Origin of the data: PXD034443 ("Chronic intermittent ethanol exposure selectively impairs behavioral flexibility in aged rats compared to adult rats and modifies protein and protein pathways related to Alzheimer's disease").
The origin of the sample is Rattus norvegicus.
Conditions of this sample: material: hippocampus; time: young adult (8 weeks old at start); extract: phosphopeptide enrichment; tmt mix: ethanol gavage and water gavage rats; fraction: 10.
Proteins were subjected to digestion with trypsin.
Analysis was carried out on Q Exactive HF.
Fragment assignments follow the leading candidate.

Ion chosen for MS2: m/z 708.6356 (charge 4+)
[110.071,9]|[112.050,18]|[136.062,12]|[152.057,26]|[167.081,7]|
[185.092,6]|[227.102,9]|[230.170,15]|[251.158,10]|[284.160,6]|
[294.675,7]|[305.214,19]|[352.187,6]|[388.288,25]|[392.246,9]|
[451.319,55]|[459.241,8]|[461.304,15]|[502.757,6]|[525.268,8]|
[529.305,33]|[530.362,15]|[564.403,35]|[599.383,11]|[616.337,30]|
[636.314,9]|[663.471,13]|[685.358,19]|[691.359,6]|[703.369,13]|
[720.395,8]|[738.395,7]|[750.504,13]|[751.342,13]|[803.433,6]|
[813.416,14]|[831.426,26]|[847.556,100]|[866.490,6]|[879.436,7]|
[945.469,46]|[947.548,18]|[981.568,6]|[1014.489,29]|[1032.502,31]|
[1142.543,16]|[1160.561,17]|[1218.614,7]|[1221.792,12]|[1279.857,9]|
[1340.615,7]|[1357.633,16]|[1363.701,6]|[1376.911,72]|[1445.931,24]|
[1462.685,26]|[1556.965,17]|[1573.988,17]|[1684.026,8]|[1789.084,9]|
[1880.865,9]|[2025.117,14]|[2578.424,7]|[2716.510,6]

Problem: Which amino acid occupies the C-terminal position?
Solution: Lysine (K)

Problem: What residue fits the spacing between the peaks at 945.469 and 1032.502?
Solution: gap=87.033; residue=serine (S); residue mass=87.032

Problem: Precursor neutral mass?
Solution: Take the m/z, subtract 1.00728, multiply what remains by 4, and you get 2830.513 Da.

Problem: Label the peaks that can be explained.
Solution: 110.07 H immonium, 167.08 PS-H2O internal, 185.09 PS internal, 284.16 PSV internal, 305.21 whole tag, 352.19 b(4)^2, 392.25 b(1), 451.32 y(1), 529.31 b(2), 530.36 PK(+304.21) internal, 564.40 y(2), 616.34 b(3), 663.47 y(3), 685.36 b(4)-H2O, 703.37 b(4), 750.50 y(4), 803.43 a(5), 813.42 b(5)-H2O, 831.43 b(5), 847.56 y(5), 945.47 b(6), 1014.49 b(7)-H2O, 1032.50 b(7), 1142.54 b(8)-H2O, 1160.56 b(8), 1279.86 y(6), 1357.63 b(10)-H3PO4, 1376.91 y(7), 1445.93 y(8)-H3PO4, 1573.99 y(9)-H3PO4, 1789.08 y(11)-H3PO4

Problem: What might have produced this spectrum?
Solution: (+304.21)-SHSSQNSQQS(+79.97)PK(+304.21)PSVIK(+304.21)
Confidence: 0.99

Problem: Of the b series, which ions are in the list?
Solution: b1, b2, b3, b4, b5, b6, b7 and b8.

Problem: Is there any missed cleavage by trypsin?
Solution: Missed sites: 0.

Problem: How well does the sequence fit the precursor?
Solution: The calculated m/z equals 708.6363; accordingly, the error equals -1.0 ppm.

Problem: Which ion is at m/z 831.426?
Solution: Identity of m/z 831.426: b(5) - the first 5 residues (SHSSQ), charge 1+.